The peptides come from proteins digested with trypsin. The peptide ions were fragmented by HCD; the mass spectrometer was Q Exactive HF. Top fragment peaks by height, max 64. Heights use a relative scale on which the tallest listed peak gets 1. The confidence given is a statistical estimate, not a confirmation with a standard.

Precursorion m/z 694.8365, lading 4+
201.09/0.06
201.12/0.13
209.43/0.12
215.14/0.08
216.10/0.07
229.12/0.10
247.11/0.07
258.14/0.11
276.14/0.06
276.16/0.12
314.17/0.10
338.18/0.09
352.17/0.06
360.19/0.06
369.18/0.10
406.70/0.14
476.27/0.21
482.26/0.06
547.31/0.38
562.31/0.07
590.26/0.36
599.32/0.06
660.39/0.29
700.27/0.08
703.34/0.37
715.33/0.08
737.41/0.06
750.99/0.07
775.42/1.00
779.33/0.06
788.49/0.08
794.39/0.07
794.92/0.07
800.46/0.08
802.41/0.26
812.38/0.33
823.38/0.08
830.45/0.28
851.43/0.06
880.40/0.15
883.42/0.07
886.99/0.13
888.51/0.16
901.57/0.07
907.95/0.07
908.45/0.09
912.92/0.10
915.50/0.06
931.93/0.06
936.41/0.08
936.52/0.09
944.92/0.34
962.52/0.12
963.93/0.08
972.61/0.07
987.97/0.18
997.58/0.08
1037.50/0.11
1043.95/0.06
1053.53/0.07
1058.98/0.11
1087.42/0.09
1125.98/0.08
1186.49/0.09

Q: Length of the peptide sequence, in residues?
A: Peptide length = 24 residues.

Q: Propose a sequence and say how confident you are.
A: {"M[+15.9949]KDQAIVC[+57.0215]NIGHFDNEIDIASIEK": "99%"}

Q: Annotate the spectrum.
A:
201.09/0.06 unassigned
201.12/0.13 int. SI
209.43/0.12 unassigned
215.14/0.08 unassigned
216.10/0.07 unassigned
229.12/0.10 int. ID
247.11/0.07 unassigned
258.14/0.11 y_2-H2O
276.14/0.06 b_2
276.16/0.12 y_2
314.17/0.10 unassigned
338.18/0.09 unassigned
352.17/0.06 b_6²⁺
360.19/0.06 unassigned
369.18/0.10 unassigned
406.70/0.14 unassigned
476.27/0.21 y_4
482.26/0.06 unassigned
547.31/0.38 y_5
562.31/0.07 unassigned
590.26/0.36 b_5
599.32/0.06 unassigned
660.39/0.29 y_6
700.27/0.08 unassigned
703.34/0.37 b_6
715.33/0.08 unassigned
737.41/0.06 unassigned
750.99/0.07 unassigned
775.42/1.00 y_7
779.33/0.06 unassigned
788.49/0.08 unassigned
794.39/0.07 y_14²⁺
794.92/0.07 unassigned
800.46/0.08 unassigned
802.41/0.26 b_7
812.38/0.33 unassigned
823.38/0.08 b_14²⁺
830.45/0.28 unassigned
851.43/0.06 unassigned
880.40/0.15 b_15²⁺
883.42/0.07 unassigned
886.99/0.13 unassigned
888.51/0.16 y_8
901.57/0.07 unassigned
907.95/0.07 y_16²⁺
908.45/0.09 y_16²⁺+i
912.92/0.10 unassigned
915.50/0.06 unassigned
931.93/0.06 unassigned
936.41/0.08 b_16-NH3²⁺
936.52/0.09 unassigned
944.92/0.34 b_16²⁺
962.52/0.12 unassigned
963.93/0.08 unassigned
972.61/0.07 unassigned
987.97/0.18 y_17²⁺
997.58/0.08 unassigned
1037.50/0.11 y_18²⁺
1043.95/0.06 unassigned
1053.53/0.07 unassigned
1058.98/0.11 b_18²⁺
1087.42/0.09 unassigned
1125.98/0.08 unassigned
1186.49/0.09 unassigned

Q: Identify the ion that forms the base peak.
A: Peak m/z 775.42 -> y_7: the last 7 residues (DIASIEK), charge 1+.

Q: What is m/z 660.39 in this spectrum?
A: m/z 660.39: y_6, the last 6 residues (IASIEK), charge 1+.

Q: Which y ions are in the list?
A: y2, y4, y5, y6, y7, y8, y14, y16, y17 and y18.

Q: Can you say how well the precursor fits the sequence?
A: The m/z should be 694.8375 in theory, so the error is -1.4 ppm.